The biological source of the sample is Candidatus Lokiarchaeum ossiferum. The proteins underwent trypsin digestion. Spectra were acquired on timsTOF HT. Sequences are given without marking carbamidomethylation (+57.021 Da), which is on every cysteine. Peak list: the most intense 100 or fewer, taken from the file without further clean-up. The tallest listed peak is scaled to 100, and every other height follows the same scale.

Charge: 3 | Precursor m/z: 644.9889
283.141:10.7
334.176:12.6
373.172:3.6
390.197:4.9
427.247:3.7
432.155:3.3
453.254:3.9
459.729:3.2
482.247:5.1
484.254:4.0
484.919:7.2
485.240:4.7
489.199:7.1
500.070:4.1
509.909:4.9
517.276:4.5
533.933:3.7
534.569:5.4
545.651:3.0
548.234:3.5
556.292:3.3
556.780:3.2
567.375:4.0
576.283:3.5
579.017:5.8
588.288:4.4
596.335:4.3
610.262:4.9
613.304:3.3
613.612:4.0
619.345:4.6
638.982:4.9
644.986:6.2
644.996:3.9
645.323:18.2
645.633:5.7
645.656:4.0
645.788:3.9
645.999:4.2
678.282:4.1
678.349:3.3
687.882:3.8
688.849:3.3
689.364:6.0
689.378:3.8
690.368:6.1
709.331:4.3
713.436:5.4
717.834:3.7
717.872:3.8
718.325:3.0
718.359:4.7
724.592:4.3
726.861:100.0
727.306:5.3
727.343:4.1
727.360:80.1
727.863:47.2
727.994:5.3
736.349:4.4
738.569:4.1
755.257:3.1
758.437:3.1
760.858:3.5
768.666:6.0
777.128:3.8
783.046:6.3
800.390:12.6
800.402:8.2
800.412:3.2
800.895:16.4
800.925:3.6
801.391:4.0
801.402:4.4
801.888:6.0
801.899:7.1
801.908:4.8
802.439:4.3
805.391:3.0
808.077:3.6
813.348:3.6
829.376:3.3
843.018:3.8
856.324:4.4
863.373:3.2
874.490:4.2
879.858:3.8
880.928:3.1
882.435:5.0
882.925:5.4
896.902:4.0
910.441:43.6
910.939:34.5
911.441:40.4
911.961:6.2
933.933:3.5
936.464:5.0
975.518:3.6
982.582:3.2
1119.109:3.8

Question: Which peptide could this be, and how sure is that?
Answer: IGYFPEDTHAILWNEK
Estimated probability: 99%

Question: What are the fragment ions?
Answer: 390.197 y3 +NEK, 576.283 y4 +W, 689.364 y5 +L, 802.439 y6 +I, 556.292 y9++ +THA, 726.861 y12++ +PED, 800.390 y13++ +F, 533.933 y13+++, 588.288 y14+++ +Y, 910.441 y15++ +G, 334.176 b3 +IGY, 373.172 y3-NH3, 718.359 y12-NH3++, 638.982 parent-H2O+++, 644.986 parent+++, 489.199 internal FPED, 727.360 y12++ isotope, 727.863 y12++ 2nd isotope, 800.895 y13++ isotope, 801.391 y13++ 2nd isotope, 801.402 y13++ 2nd isotope, 801.888 y13++ 3rd isotope, 801.899 y13++ 3rd isotope, 801.908 y13++ 3rd isotope, 910.939 y15++ isotope, 911.441 y15++ 2nd isotope